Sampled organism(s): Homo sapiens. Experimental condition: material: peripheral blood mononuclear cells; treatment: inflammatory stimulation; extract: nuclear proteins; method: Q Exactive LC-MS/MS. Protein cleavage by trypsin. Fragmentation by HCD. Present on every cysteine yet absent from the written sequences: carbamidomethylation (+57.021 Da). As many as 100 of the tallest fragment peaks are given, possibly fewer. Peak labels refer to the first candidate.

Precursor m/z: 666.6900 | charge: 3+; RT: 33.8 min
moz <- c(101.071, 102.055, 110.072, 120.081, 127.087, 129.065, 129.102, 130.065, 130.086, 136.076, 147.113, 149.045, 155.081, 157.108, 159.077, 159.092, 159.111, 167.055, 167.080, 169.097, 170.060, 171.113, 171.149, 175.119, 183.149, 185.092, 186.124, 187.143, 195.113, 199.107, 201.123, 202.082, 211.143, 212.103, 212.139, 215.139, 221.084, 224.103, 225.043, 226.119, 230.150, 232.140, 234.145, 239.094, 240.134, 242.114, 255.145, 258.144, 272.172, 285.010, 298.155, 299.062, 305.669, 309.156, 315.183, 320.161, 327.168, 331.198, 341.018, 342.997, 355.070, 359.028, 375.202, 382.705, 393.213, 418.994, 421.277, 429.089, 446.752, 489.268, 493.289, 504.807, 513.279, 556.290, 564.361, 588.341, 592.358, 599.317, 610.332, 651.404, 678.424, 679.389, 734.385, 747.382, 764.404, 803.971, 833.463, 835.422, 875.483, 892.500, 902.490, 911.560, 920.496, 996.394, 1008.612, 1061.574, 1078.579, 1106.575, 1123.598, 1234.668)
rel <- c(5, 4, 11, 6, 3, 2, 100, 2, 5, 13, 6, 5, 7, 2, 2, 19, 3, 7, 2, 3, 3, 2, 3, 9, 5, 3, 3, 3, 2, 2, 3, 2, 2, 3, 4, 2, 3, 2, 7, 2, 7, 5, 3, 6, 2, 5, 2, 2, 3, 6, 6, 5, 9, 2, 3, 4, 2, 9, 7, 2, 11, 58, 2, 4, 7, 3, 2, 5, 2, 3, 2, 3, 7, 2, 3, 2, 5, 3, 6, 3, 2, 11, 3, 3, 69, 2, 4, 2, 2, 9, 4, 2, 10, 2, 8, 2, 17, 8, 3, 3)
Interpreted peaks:
157.108 y1-H2O
159.092 imm(W)
175.119 y1
224.103 int SPG-H2O
240.134 int APA
242.114 int SPG
255.145 y2-NH3
258.144 int AVS
272.172 y2
305.669 y6 2+
309.156 int GPPG
382.705 y8 2+
446.752 y9 2+
493.289 b5
513.279 y5
556.290 int PGSWK
564.361 a6
592.358 b6
610.332 y6
679.389 b7
747.382 y8-NH3
764.404 y8
833.463 b9
892.500 y9
902.490 b10-H2O
920.496 b10
1078.579 y10
1106.575 b11
1234.668 b12
Peptide call: RPAPAVSPGSWKPGPPGSPR, probability 0.90
Mods: none; Chemical formula: C90H140N28O24; Error: -5.7 ppm; Protein: Chromosome alignment-maintaining phosphoprotein 1 (CHAMP1, Q96JM3); Protein positions: 302-321; Protein's organism: Homo sapiens; Observed mass: 1997.048 Da